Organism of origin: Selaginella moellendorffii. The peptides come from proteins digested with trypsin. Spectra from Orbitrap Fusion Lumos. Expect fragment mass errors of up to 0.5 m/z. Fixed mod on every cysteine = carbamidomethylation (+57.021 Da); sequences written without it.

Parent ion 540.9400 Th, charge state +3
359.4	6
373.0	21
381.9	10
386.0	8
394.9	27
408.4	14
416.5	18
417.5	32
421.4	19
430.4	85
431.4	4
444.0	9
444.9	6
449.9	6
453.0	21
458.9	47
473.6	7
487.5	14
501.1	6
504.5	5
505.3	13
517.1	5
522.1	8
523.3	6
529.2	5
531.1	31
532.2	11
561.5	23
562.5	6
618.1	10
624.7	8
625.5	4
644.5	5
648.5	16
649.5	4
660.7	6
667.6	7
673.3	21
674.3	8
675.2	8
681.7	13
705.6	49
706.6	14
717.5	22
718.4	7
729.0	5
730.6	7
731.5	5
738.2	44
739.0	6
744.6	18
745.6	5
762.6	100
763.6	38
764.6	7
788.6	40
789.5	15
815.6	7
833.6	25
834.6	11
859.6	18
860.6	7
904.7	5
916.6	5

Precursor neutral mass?
In daltons, 1619.798, from (m/z − 1.00728) × 3.

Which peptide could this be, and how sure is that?
SKDEAWAAGGSGMLLK - very strong

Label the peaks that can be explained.
762.6 (y8), 430.4 (b8²⁺), 705.6 (y7), 458.9 (b9²⁺), 738.2 (b15²⁺), 788.6 (b7), 763.6 (y8+i), 417.5 (y9²⁺), 531.1 (b11²⁺), 394.9 (b7²⁺), 833.6 (y9), 561.5 (y5), 717.5 (b6), 453.0 (y10²⁺), 421.4 (b8-H2O²⁺), 859.6 (b8), 744.6 (y8-H2O), 648.5 (y6), 789.5 (b7+i), 487.5 (b10²⁺ or y4-NH3), 706.6 (y7+i), 408.4 (y9-H2O²⁺), 681.7 (b14²⁺), 834.6 (y9+i), 381.9 (y8²⁺), 718.4 (b6+i), 815.6 (y9-H2O), 860.6 (b8+i), 562.5 (y5+i), 904.7 (y10), 745.6 (y8-H2O+i), 504.5 (y4), 916.6 (b9), 649.5 (y6+i)